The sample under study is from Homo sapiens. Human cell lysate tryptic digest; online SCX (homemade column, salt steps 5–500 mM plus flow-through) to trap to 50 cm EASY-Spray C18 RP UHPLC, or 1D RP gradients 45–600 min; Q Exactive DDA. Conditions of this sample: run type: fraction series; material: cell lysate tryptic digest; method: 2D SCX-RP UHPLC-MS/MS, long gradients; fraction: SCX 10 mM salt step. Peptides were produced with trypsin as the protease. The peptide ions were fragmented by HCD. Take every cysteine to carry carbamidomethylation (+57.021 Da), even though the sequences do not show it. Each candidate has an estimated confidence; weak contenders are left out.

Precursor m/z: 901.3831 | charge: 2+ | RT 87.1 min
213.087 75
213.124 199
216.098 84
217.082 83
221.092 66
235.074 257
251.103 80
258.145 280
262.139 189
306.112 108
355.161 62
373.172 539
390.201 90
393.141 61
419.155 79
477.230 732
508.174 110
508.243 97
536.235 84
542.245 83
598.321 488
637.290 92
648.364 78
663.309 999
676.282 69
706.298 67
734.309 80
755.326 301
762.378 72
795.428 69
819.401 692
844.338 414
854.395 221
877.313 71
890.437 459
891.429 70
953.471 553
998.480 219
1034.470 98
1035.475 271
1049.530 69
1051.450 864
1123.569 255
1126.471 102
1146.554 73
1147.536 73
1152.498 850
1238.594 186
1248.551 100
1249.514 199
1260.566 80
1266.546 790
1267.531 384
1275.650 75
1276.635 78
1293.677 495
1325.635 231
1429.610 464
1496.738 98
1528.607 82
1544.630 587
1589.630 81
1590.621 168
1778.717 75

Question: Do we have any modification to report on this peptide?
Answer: Yes. The peptide carries the following: deamidation on N6.

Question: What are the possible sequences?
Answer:
* SAVDYN(deam)TCAGVWSQDK (prob. 99%)

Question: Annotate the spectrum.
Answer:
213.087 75 none
213.124 199 none
216.098 84 int(SQ)
217.082 83 int(N(deam)T)
221.092 66 none
235.074 257 none
251.103 80 none
258.145 280 b3
262.139 189 y2
306.112 108 none
355.161 62 b4-H2O
373.172 539 b4
390.201 90 y3
393.141 61 none
419.155 79 none
477.230 732 y4
508.174 110 none
508.243 97 a5
536.235 84 b5
542.245 83 none
598.321 488 none
637.290 92 none
648.364 78 none
663.309 999 y5
676.282 69 none
706.298 67 y12-H2O++
734.309 80 none
755.326 301 none
762.378 72 y6
795.428 69 none
819.401 692 y7
844.338 414 none
854.395 221 none
877.313 71 none
890.437 459 y8
891.429 70 none
953.471 553 none
998.480 219 none
1034.470 98 none
1035.475 271 none
1049.530 69 none
1051.450 864 none
1123.569 255 none
1126.471 102 none
1146.554 73 none
1147.536 73 none
1152.498 850 none
1238.594 186 none
1248.551 100 none
1249.514 199 y11-NH3
1260.566 80 none
1266.546 790 y11
1267.531 384 none
1275.650 75 none
1276.635 78 none
1293.677 495 none
1325.635 231 none
1429.610 464 y12
1496.738 98 none
1528.607 82 none
1544.630 587 y13
1589.630 81 none
1590.621 168 none
1778.717 75 none

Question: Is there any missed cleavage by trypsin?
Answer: Zero.

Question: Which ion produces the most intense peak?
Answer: What appears at m/z 663.309 is y5, namely the last 5 residues (WSQDK), charge 1+.